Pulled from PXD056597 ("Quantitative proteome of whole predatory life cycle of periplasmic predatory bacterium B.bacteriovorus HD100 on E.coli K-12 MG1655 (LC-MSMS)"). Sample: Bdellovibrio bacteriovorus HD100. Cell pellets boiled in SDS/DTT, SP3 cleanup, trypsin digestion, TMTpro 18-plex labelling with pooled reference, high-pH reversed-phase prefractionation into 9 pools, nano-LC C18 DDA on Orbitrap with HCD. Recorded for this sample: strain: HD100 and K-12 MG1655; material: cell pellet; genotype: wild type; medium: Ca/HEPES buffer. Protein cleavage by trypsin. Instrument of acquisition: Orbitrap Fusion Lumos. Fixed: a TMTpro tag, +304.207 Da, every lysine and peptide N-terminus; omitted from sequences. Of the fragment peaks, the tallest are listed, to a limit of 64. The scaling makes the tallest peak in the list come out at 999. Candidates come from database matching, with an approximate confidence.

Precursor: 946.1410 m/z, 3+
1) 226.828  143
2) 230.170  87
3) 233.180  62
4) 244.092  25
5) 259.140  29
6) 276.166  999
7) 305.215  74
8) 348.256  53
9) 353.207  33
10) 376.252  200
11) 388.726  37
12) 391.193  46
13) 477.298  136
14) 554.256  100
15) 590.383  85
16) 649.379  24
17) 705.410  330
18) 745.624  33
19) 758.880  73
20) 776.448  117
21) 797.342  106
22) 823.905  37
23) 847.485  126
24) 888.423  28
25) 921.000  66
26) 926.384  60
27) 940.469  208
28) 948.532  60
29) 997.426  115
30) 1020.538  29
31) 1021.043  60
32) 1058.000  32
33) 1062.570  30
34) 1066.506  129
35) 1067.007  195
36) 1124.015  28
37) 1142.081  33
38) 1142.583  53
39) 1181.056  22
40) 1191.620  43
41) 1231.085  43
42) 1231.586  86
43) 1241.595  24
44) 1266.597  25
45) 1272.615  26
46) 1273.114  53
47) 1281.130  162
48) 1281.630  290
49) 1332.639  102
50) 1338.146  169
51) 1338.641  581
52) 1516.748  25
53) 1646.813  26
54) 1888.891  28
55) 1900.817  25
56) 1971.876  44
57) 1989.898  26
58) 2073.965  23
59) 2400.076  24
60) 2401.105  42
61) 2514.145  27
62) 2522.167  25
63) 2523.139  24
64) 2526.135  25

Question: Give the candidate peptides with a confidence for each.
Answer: ATIDAATNEESKAENEYDTR
Confidence: 99%

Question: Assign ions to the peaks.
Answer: y(2) +TR = 276.166 | y(3) +D = 391.193 | y(4) +Y = 554.256 | y(6) +NE = 797.342 | y(7) +E = 926.384 | y(8) +A = 997.426 | y(10) +SK = 1516.748 | y(10)^2 = 758.880 | y(13) +NEE = 1888.891 | y(16)^2 +AAT = 1066.506 | y(17)^2 +D = 1124.015 | y(19)^2 +TI = 1231.085 | b(1) +A = 376.252 | b(2) +T = 477.298 | b(3) +I = 590.383 | b(4) +D = 705.410 | b(5) +A = 776.448 | b(6) +A = 847.485 | b(7) +T = 948.532 | b(8) +N = 1062.570 | b(9) +E = 1191.620 | b(14)^2 = 1020.538 | b(16)^2 +NE = 1142.081 | b(18)^2 +YD = 1281.130 | y(2)-17 = 259.140 | y(16)-17^2 = 1058.000 | b(18)-17^2 = 1272.615 | a(1) = 348.256 | prec-17^3 = 940.469 | int NE = 244.092 | int ESK = 649.379 | whole tag = 305.215 | b(14)^2 isotope = 1021.043 | y(16)^2 isotope = 1067.007 | b(16)^2 isotope = 1142.583 | y(19)^2 isotope = 1231.586 | b(18)-17^2 isotope = 1273.114 | b(18)^2 isotope = 1281.630

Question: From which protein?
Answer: Transcription elongation factor GreA/GreB C-terminal domain-containing protein (Bd3631, Q6MHB9), residues 27 to 46.

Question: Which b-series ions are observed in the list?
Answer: b1, b2, b3, b4, b5, b6, b7, b8, b9, b14, b16 and b18.

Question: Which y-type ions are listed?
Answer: y2, y3, y4, y6, y7, y8, y10, y13, y16, y17 and y19.